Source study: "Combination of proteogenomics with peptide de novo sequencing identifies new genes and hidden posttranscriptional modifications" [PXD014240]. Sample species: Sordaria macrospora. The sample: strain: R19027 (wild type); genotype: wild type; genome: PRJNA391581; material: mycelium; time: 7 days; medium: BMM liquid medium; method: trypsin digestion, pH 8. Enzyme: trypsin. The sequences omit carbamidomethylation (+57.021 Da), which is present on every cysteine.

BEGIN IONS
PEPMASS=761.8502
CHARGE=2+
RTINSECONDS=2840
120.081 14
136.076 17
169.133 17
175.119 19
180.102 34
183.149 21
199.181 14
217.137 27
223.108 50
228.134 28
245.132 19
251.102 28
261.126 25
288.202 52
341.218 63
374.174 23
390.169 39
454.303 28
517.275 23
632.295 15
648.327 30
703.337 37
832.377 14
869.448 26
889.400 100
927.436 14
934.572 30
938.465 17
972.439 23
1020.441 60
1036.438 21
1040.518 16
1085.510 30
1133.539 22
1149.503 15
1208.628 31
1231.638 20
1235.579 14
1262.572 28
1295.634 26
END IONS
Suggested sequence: IM[+15.9949]ELMGEADENVR [0.98]
Mods: oxidation on M2; Calculated mass: 1521.6803 Da; Explained intensity: 36%; Cleavages seen: 9 of 12; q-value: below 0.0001; Source protein: V-type proton ATPase subunit H (SMACR_04272, A0A8S9A232); Taxon: Sordaria macrospora; Neutral mass: 1521.686 Da; Stretches of unproven order: I1-M2, E10-V12
Assignments:
m/z 175.119: y1+
m/z 261.126: b2+
m/z 374.174: ELM internal
m/z 390.169: b3+
m/z 517.275: y4+
m/z 632.295: y5+
m/z 703.337: y6+
m/z 832.377: y7+
m/z 889.400: y8+
m/z 1020.441: y9+
m/z 1133.539: y10+
m/z 1262.572: y11+